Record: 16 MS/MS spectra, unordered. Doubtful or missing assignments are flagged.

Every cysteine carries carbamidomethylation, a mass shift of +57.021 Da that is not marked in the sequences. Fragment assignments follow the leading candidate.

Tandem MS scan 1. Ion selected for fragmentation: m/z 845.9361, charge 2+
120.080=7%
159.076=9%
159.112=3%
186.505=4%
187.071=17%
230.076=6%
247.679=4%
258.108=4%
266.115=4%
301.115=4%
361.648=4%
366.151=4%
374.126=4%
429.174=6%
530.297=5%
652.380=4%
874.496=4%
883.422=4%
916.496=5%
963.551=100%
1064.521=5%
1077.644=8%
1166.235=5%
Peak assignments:
963.551,y9
187.071,b2
258.108,b3
159.076,a2
230.076,internal GDG
301.115,internal DGQ
530.297,internal PTLFA
120.080,imm F
Proposed peptide: DAAGDGQIPTLFASISK, 0.60

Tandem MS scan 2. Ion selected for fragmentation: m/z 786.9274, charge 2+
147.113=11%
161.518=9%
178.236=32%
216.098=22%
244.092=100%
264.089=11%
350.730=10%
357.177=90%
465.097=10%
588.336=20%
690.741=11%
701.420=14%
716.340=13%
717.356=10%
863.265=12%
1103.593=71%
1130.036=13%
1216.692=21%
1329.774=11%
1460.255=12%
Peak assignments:
147.113,y1
588.336,y5
701.420,y6
1103.593,y10
1216.692,y11
1329.774,y12
244.092,b2
357.177,b3
216.098,a2
Proposed peptide: NELLSSEVIEALQK, 0.90

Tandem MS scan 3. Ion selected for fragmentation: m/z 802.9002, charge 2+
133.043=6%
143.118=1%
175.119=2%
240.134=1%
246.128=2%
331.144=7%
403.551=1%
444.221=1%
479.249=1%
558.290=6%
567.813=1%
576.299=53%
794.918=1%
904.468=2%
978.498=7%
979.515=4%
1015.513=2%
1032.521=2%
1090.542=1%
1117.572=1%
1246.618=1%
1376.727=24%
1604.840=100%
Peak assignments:
479.249,y5
576.299,y6
904.468,y9
1032.521,y10
331.144,b3
444.221,b4
558.290,y6-18
1015.513,y10-17
143.118,a2
133.043,imm C(cam)
Proposed peptide: GLCLEQNTIPGSTSK, 0.90

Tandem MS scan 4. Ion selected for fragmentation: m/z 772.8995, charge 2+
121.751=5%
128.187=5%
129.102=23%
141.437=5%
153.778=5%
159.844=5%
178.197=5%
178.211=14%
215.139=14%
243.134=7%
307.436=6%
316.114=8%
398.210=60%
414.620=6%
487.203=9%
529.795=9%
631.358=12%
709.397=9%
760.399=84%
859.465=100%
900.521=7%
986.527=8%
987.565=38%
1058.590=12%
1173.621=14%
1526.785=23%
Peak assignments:
631.358,y6
760.399,y7
859.465,y8
987.565,y9
1058.590,y10
529.795,y10^2
1173.621,y11
243.134,b2
487.203,b4
215.139,a2
316.114,internal EDA
Proposed peptide: ELEDAKVEASLNAR, 0.99

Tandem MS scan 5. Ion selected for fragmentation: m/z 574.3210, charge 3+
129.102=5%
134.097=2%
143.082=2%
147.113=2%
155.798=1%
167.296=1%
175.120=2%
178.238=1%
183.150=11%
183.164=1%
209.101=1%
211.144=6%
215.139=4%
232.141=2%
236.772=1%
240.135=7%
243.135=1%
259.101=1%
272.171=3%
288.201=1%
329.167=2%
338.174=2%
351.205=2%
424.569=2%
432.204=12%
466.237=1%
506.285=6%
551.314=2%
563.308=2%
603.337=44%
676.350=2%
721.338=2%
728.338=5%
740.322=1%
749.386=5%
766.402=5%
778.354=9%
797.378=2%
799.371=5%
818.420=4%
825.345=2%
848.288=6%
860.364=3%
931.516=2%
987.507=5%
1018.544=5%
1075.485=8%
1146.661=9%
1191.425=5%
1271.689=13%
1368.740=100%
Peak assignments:
175.120,y1
272.171,y2
506.285,y4
603.337,y5
818.420,y7
931.516,y8
1018.544,y9
1271.689,y12
1368.740,y13
143.082,b2
240.135,b3
183.150,internal PL-28
211.144,internal PL
351.205,internal PPGV
Proposed peptide: AAPLPPGVSLSQPPHPR, 0.99

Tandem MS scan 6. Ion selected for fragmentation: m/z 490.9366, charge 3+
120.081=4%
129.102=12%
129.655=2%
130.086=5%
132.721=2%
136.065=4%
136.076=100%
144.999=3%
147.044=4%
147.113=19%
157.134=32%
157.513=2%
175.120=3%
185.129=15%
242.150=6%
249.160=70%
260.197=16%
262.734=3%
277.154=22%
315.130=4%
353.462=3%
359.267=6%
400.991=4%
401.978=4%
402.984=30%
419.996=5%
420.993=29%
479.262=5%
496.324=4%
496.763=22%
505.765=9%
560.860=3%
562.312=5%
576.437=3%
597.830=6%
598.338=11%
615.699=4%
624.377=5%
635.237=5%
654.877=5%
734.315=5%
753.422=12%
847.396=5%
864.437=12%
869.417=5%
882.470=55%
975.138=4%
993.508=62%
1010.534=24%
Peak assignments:
147.113,y1
260.197,y2
359.267,y3
496.324,y4
624.377,y5
753.422,y6
882.470,y7
1010.534,y8
505.765,y8^2
562.312,y9^2
597.830,y10^2
277.154,b2
129.102,y1-18
130.086,y1-17
993.508,y8-17
496.763,y8-18^2
249.160,a2
157.134,internal LA-28
185.129,internal LA
242.150,internal LQ
136.076,imm Y
Proposed peptide: YLALQEEQHVLK, 0.99

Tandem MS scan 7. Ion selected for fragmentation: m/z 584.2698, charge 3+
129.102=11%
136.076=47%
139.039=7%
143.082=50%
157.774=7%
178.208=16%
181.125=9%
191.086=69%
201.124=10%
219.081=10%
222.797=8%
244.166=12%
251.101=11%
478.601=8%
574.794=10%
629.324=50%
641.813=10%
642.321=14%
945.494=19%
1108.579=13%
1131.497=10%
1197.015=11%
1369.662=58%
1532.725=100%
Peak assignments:
629.324,y5
945.494,y8
1108.579,y9
641.813,y11^2
1369.662,y12
1532.725,y13
219.081,b2
129.102,y1-18
191.086,a2
251.101,internal YS
136.076,imm Y
642.321,y11^2 isotope
Proposed peptide: SMYSSSYTSKPEQQK, 0.90

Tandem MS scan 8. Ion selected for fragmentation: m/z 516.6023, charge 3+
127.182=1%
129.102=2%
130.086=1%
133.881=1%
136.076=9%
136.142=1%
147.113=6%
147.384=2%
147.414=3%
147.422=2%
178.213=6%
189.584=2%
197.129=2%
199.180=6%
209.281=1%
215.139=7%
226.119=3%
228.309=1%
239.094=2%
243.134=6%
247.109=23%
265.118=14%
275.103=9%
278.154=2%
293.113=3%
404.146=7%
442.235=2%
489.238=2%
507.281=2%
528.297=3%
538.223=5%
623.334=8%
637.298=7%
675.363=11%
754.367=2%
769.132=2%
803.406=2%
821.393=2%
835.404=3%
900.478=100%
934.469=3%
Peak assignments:
147.113,y1
278.154,y2
528.297,y4
675.363,y5
900.478,y7
507.281,y8^2
293.113,b2
129.102,y1-18
130.086,y1-17
275.103,b2-18
404.146,b3-18
265.118,a2
215.139,internal EI-28
226.119,internal PQ
243.134,internal EI
623.334,internal PQFHL
754.367,internal PQFHLM
136.076,imm Y
Proposed peptide: EYEIIPQFHLMK, 0.99

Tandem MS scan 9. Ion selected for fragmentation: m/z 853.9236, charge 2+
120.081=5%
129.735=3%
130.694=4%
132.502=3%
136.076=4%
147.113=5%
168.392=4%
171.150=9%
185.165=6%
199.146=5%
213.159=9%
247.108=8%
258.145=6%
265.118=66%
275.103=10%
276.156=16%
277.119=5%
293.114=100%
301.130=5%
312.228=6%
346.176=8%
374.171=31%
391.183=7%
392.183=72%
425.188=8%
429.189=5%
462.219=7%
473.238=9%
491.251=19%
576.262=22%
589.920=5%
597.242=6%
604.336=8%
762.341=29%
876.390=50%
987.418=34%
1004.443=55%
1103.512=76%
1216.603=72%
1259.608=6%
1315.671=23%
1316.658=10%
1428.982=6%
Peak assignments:
147.113,y1
276.156,y2
391.183,y3
462.219,y4
576.262,y5
762.341,y6
876.390,y7
1004.443,y8
1103.512,y9
1216.603,y10
1315.671,y11
293.114,b2
392.183,b3
491.251,b4
604.336,b5
1316.658,b11
258.145,y2-18
987.418,y8-17
275.103,b2-18
374.171,b3-18
473.238,b4-18
265.118,a2
171.150,internal VV-28
185.165,internal VL-28
199.146,internal VV
213.159,internal VL
301.130,internal NW
312.228,internal VVL
429.189,internal QNW
136.076,imm Y
Proposed peptide: EYVVLVQNWNADEK, 0.99

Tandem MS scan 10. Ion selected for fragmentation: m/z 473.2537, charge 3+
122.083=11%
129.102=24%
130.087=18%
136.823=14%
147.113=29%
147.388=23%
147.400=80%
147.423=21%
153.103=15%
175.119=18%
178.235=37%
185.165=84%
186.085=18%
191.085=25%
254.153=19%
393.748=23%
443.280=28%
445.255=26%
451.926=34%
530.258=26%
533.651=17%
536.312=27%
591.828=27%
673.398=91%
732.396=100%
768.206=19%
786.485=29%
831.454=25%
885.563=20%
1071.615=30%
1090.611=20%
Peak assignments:
147.113,y1
673.398,y6
786.485,y7
393.748,y7^2
443.280,y8^2
1071.615,y10
536.312,y10^2
129.102,y1-18
130.087,y1-17
591.828,y11-17^2
191.085,a2
Proposed peptide: M[Oxidation]AQGEVIVRPSSK, 0.90

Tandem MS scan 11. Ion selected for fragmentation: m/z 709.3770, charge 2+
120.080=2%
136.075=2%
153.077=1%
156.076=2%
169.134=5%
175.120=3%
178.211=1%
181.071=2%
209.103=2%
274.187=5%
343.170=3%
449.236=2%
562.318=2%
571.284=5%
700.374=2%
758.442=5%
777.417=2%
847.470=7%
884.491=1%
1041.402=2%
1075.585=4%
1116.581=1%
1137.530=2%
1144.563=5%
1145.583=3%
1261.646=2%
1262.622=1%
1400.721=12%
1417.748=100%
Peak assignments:
175.120,y1
274.187,y2
847.470,y7
1075.585,y9
1261.646,y11
343.170,b3
571.284,b5
884.491,b8
1144.563,b10
700.374,p-18^2
1417.748,p
Proposed peptide: RADIDLLSMEVR, 0.99

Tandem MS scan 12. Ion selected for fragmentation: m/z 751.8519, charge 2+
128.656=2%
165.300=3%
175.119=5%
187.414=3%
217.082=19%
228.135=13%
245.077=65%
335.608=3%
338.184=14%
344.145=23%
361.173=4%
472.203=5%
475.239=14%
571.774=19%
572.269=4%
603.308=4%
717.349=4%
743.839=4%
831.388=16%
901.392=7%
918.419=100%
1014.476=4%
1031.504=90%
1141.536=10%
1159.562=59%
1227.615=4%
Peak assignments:
175.119,y1
338.184,y2
475.239,y3
603.308,y4
717.349,y5
831.388,y6
918.419,y7
1031.504,y8
1159.562,y9
245.077,b2
344.145,b3
472.203,b4
901.392,y7-17
1014.476,y8-17
1141.536,y9-18
571.774,y9-17^2
217.082,a2
228.135,internal VQ
Proposed peptide: DEVQLSNNQHYR, 0.99

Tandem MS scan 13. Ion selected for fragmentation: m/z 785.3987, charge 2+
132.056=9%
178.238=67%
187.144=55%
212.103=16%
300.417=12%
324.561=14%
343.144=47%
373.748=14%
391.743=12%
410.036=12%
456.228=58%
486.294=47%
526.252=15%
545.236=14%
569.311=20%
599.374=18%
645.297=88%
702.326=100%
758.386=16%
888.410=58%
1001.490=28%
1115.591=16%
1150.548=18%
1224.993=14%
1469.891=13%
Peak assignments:
645.297,y6
702.326,y7
888.410,y8
1001.490,y9
456.228,b4
569.311,b5
212.103,internal PN
343.144,internal PNM
Proposed peptide: IPNMILWGPPSCGK, 0.90

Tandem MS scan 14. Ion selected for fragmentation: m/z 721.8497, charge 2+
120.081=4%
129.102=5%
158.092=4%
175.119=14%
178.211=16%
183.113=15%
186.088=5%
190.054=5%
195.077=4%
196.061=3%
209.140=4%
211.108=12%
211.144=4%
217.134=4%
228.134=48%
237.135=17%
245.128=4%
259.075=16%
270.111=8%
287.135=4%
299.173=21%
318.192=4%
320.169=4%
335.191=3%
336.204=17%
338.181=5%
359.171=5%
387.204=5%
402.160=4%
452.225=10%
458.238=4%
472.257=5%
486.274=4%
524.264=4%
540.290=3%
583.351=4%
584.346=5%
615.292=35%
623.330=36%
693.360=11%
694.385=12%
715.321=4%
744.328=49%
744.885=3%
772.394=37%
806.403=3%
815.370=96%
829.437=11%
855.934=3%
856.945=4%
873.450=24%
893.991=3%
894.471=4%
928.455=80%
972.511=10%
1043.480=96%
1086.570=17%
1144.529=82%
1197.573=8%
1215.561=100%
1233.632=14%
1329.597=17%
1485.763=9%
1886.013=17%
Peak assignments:
175.119,y1
338.181,y2
452.225,y3
615.292,y4
744.328,y5
815.370,y6
928.455,y7
1043.480,y8
1144.529,y9
1215.561,y10
1329.597,y11
228.134,b2
299.173,b3
158.092,y1-17
211.108,b2-17
186.088,internal NA
287.135,internal NAT
402.160,internal NATD
Proposed peptide: INATDLAEYNYR, 0.99

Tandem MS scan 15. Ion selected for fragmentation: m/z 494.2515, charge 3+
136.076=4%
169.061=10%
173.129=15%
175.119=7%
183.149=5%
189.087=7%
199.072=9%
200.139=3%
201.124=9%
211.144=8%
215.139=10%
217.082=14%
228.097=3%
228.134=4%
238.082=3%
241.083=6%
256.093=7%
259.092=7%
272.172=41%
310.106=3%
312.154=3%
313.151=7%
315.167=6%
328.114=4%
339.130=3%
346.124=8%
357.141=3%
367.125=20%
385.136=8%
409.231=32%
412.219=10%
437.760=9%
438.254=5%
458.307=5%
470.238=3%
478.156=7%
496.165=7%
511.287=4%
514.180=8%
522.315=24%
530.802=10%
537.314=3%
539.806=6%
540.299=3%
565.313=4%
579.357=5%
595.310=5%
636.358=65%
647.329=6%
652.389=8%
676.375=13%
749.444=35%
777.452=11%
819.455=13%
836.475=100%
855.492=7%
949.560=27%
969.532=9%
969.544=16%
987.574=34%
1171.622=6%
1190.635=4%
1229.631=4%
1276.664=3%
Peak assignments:
175.119,y1
272.172,y2
409.231,y3
522.315,y4
636.358,y5
749.444,y6
836.475,y7
949.560,y8
539.806,y9^2
819.455,y7-17
530.802,y9-18^2
1276.664,y11-18
169.061,b2-18
256.093,b3-18
385.136,b4-18
514.180,b5-18
173.129,internal IS-28
189.087,internal SE-28
199.072,internal SE-18
200.139,internal LN-28
201.124,internal IS
217.082,internal SE
228.134,internal LN
241.083,internal EE-18
259.092,internal EE
315.167,internal SLN
328.114,internal SEE-18
346.124,internal SEE
Proposed peptide: EGSEEISLNIHPR, 0.99

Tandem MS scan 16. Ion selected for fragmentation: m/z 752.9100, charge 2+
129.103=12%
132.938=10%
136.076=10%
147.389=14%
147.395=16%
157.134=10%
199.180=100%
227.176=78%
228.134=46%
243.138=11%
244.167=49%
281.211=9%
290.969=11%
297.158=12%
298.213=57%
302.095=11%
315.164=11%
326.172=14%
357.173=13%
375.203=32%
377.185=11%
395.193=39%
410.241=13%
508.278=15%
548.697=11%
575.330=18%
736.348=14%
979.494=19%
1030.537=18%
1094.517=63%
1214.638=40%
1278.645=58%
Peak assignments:
244.167,y2
375.203,y3
575.330,y5
979.494,y9
1094.517,y10
1278.645,y12
227.176,b2
298.213,b3
129.103,y1-18
1214.638,y12-64
199.180,a2
Proposed peptide: IIAIDGSM[Oxidation]ITVMPK, 0.99

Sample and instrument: Organisms in this study: Spodoptera frugiperda and Trichoplusia ni. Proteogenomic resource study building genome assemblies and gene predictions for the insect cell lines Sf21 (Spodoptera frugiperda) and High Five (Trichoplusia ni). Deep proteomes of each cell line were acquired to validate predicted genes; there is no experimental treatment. The proteins were cleaved with trypsin. Where isotope peaks gave a fragment's charge, it was converted to its singly charged m/z.